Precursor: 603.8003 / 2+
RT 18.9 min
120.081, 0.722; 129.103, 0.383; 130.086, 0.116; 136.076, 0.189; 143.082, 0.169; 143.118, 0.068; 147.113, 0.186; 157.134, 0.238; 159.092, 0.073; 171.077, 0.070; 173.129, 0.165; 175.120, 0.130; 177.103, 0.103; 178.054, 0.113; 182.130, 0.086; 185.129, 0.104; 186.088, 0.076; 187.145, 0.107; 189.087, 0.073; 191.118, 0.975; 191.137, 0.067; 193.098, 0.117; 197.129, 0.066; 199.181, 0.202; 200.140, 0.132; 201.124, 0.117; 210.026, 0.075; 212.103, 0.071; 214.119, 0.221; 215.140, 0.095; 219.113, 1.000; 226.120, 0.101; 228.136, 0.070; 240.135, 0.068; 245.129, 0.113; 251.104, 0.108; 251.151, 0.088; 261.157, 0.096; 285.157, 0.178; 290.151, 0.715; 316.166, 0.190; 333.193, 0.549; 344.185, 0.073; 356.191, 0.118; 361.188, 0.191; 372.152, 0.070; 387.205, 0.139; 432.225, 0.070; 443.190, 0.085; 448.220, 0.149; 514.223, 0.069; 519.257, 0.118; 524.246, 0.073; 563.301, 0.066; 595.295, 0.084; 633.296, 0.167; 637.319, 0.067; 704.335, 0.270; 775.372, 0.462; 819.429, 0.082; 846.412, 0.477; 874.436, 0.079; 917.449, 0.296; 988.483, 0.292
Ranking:
  K[Acetyl]NFEWVADR, 40%
Measured neutral mass: 1205.586 Da
Fragment assignments: 120.081 -> immonium F; 143.118 -> a1; 159.092 -> immonium W; 175.120 -> y1; 285.157 -> b2; 290.151 -> y2; 361.188 -> y3; 432.225 -> b3; 595.295 -> precursor-17^2; 775.372 -> y6; 846.412 -> b6; 917.449 -> b7

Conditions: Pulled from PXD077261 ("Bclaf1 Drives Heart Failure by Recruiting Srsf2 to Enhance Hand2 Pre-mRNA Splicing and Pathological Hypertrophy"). The sample was sourced from Mus musculus. Conditions of this sample: extract: gel band, in-gel tryptic digest. For digestion, trypsin was used. Spectra were recorded on Q Exactive using HCD fragmentation.